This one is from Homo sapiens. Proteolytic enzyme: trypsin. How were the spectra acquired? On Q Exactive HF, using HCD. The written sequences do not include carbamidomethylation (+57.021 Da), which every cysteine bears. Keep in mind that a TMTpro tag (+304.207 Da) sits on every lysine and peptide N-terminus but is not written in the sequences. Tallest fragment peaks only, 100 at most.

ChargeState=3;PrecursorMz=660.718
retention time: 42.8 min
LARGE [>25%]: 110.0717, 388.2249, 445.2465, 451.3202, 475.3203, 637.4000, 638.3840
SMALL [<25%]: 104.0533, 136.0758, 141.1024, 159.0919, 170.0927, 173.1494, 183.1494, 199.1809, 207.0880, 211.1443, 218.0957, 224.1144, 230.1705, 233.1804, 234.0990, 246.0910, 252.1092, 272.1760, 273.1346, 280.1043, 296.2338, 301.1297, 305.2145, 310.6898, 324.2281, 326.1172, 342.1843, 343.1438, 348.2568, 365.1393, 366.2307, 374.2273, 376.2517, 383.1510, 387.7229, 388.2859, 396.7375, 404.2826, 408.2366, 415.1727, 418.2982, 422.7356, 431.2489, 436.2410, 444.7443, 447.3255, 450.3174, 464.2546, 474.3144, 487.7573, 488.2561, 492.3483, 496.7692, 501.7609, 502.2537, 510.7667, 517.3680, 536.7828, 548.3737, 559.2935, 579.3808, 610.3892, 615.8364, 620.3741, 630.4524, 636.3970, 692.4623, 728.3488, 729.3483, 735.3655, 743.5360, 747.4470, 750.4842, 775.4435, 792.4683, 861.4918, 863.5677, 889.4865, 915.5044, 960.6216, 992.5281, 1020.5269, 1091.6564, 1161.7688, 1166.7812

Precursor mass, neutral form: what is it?
First m/z − 1.00728, then × 3: 1979.132 Da.

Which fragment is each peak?
451.32 [y1], 637.40 [y2], 750.48 [y3], 863.57 [y4], 960.62 [y5], 1091.66 [y6], 376.25 [b1], 475.32 [b2], 638.38 [b3], 775.44 [b4], 388.22 [b4^2+], 889.49 [b5], 445.25 [b5^2+], 1020.53 [b6], 510.77 [b6^2+], 559.29 [b7^2+], 615.84 [b8^2+], 310.69 [y2-17^2+], 620.37 [b3-18], 436.24 [b5-18^2+], 501.76 [b6-18^2+], 502.25 [b6-17^2+], 348.26 [a1], 447.33 [a2], 610.39 [a3], 747.45 [a4], 861.49 [a5], 992.53 [a6], 183.15 [internal PL-28], 211.14 [internal PL], 218.10 [internal NM-28], 224.11 [internal HN-28], 246.09 [internal NM], 252.11 [internal HN], 273.13 [internal YH-28], 301.13 [internal YH], 324.23 [internal PLI], 342.18 [internal MPL], 343.14 [internal NMP], 383.15 [internal HNM], 415.17 [internal YHN], 104.05 [imm. M], 110.07 [imm. H], 136.08 [imm. Y], 159.09 [imm. W], 305.21 [intact tag]

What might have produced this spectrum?
1) AVYHNMPLIWK (prob. 99%)

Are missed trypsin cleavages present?
Zero missed sites.

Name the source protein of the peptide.
Small ribosomal subunit protein mS27 (MRPS27, Q92552), residues 242 to 252.